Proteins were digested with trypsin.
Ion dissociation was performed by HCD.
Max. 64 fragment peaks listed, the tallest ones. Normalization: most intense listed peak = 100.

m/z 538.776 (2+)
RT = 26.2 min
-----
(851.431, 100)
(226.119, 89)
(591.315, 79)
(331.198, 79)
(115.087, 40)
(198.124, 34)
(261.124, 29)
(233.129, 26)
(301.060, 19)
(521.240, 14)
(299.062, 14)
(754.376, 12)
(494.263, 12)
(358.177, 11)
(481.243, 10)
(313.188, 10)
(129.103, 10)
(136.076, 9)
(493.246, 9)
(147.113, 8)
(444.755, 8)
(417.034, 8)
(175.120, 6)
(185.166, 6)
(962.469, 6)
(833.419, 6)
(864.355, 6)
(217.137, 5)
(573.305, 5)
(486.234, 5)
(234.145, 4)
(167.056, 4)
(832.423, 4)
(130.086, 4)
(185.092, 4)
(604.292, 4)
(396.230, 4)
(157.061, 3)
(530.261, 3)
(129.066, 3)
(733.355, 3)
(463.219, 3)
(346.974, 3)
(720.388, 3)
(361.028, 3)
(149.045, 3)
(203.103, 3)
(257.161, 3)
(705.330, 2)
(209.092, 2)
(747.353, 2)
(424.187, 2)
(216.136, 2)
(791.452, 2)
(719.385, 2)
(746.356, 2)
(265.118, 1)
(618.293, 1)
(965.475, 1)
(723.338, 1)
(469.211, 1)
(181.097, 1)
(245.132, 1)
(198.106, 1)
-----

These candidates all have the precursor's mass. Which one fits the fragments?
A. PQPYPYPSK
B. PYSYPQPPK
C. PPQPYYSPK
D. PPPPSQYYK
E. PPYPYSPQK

PQPYPYPSK, option A. b and y ions matched: 10 for A, 2 for B, 5 for C, 1 for D and 5 for E.

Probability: 0.99
Peak identities:
851.431,y7
226.119,b2
591.315,y5
331.198,y3
198.124,a2
261.124,int(PY)
233.129,int(PY-28)
521.240,int(PYPY)
754.376,y6
494.263,y4
358.177,int(PYP)
481.243,y8-18^2
313.188,y3-18
129.103,y1-18
136.076,imm(Y)
147.113,y1
962.469,y8-17
833.419,y7-18
573.305,y5-18
486.234,b4
234.145,y2
130.086,y1-17
185.092,int(PS)
530.261,prec-17^2
705.330,int(PYPYPS)
209.092,b2-17
424.187,int(YPY)
216.136,y2-18
746.356,b6
618.293,int(PYPYP)
469.211,b4-17